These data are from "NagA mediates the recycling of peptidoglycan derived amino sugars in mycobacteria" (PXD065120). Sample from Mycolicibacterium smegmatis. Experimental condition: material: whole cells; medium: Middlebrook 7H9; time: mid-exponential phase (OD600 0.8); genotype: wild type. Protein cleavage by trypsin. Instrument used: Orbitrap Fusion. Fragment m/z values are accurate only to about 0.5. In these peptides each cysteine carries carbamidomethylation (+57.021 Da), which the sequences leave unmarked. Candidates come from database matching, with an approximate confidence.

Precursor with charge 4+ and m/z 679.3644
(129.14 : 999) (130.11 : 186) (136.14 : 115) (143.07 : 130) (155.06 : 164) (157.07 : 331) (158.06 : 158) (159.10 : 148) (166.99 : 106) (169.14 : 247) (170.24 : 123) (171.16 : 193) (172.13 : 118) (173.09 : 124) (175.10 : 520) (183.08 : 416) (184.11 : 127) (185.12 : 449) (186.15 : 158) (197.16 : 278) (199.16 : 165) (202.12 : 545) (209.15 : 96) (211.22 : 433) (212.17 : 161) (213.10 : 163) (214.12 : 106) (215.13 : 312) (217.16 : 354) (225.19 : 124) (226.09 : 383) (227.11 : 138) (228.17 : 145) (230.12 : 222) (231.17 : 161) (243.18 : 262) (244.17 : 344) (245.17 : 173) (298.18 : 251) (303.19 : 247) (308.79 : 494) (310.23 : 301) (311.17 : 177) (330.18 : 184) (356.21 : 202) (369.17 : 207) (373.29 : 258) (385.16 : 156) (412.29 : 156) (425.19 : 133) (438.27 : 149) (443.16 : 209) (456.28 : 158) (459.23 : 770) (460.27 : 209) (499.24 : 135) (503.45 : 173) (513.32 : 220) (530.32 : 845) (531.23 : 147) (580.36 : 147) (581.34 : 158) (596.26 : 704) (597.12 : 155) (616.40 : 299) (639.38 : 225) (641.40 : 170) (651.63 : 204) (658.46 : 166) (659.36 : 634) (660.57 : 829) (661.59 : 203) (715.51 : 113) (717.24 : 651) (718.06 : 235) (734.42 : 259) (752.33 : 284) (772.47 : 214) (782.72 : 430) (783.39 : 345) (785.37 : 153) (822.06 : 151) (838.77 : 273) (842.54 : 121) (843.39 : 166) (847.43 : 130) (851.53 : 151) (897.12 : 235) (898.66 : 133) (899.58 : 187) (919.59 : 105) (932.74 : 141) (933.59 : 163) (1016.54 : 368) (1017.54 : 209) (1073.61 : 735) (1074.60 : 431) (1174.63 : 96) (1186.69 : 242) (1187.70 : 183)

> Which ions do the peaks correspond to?
157.07: y1-H2O
175.10: y1
202.12: b2
303.19: y2
369.17: b4-NH3
459.23: y4
460.27: y4 M+1
499.24: b5
513.32: y5-NH3
530.32: y5
531.23: y5 M+1
580.36: b6-H2O
581.34: b6-NH3
659.36: y6
715.51: y13^2+
772.47: y7
843.39: b9
898.66: b18^2+
919.59: y8
1016.54: y9
1017.54: y9 M+1
1073.61: y10
1074.60: y10 M+1
1186.69: y11
1187.70: y11 M+1

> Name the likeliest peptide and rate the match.
SNSPLVGTSTEIVDKLGPFIEAGVQR
Probability correct: 99%

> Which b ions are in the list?
b2, b5, b9 and b18.

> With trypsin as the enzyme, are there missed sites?
Yes, 1; the enzyme did not cut after K15.

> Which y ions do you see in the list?
y1, y2, y4, y5, y6, y7, y8, y9, y10, y11 and y13.